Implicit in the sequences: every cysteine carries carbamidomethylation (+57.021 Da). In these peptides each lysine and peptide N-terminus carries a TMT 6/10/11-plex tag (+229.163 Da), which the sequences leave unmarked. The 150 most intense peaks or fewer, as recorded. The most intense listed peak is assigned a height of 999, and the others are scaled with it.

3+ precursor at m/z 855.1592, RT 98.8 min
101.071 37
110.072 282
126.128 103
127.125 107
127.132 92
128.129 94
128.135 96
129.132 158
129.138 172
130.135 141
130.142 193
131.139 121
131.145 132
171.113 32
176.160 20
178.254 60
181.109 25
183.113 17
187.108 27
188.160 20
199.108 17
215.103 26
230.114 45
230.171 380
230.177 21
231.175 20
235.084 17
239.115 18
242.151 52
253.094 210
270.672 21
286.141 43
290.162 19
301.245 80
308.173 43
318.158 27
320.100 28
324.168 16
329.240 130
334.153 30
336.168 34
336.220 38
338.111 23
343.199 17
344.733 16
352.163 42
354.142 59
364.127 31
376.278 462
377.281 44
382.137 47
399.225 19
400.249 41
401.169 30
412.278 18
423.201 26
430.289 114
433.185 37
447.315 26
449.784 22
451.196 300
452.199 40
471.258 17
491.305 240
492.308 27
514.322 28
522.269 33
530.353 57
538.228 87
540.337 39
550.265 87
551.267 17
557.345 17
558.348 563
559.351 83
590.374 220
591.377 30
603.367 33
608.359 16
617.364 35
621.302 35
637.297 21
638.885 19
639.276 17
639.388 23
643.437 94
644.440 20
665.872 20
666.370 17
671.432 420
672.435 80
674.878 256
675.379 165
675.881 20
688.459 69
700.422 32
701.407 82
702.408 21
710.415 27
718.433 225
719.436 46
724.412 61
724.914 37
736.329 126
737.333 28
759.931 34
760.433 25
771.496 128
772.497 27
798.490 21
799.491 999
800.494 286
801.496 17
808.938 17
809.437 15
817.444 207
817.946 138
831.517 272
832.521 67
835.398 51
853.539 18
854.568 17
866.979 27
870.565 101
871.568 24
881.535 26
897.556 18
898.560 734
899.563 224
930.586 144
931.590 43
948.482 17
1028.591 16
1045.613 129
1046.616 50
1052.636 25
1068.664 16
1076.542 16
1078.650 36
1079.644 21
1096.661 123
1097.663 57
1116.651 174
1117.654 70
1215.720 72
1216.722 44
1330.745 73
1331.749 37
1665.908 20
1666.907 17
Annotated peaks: y1 (376.278), y2 (491.305), y3 (590.374), y4 (718.433), y5 (831.517), y6 (930.586), y7 (1045.613), y8 (1116.651), y9 (1215.720), y9(2+) (608.359), y10 (1330.745), y10(2+) (665.872), y13 (1665.908), b1 (329.240), b2 (430.289), b3 (558.348), b4 (671.432), b5 (799.491), b6 (898.560), b8 (1096.661), b9(2+) (617.364), b10(2+) (674.878), b11(2+) (724.412), b12(2+) (759.931), b13(2+) (817.444), b14(2+) (866.979), y4-18 (700.422), y4-17 (701.407), y7-17 (1028.591), b2-18 (412.278), b3-18 (540.337), b6-17 (881.535), b8-18 (1078.650), b13-17(2+) (808.938), a1 (301.245), a3 (530.353), a4 (643.437), a5 (771.496), a6 (870.565), a8 (1068.664), internal VA (171.113), internal DV-28 (187.108), internal PT (199.108), internal DV (215.103), internal TQ (230.114), internal TH (239.115), internal QI (242.151), internal HD (253.094), internal DVA (286.141), internal PTH-18 (318.158), internal PTH (336.168), internal TQI (343.199), internal HDV (352.163), internal THD (354.142), internal ADVL (399.225), internal DVAD (401.169), internal HDVA (423.201), internal PTHD (451.196), internal TQIQ (471.258), internal PTHDV (550.265), internal PTHDVA (621.302), immonium Q (101.071), immonium H (110.072), intact tag (230.171), reporter (126.128), reporter (127.125), reporter (127.132), reporter (128.129), reporter (128.135), reporter (129.132), reporter (129.138), reporter (130.135), reporter (130.142), reporter (131.139), reporter (131.145), intact tag+i (231.175), y1+i (377.281), internal PTHD+i (452.199), y2+i (492.308), internal PTHDV+i (551.267), b3+i (559.351), y3+i (591.377), a4+i (644.440), y10(2+)+i (666.370), b4+i (672.435), b10(2+)+i (675.379), b10(2+)+2i (675.881), y4-17+i (702.408), y4+i (719.436), b11(2+)+i (724.914), b12(2+)+i (760.433), a5+i (772.497), b5+i (800.494), b5+2i (801.496), b13-17(2+)+i (809.437), b13(2+)+i (817.946), y5+i (832.521), a6+i (871.568), b6+i (899.563), y6+i (931.590), y7+i (1046.616), b8-18+i (1079.644), b8+i (1097.663), y8+i (1117.654), y9+i (1216.722), y10+i (1331.749), y13+i (1666.907)
Proposed sequence: VTQIQVPTHDVADVLQVDK, 0.99
Mods: only the fixed ones
Calculated mass: 2562.4423 Da
Error: +5.3 ppm
Bonds covered: 17 of 18
Observed mass: 2562.456 Da
Peptide ends: one end was not made by the enzyme

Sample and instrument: Sample: Desulfitobacterium hafniense DCB-2. The peptides come from proteins digested with trypsin. The fragmentation method was HCD, and the measurements were made on Orbitrap Fusion Lumos.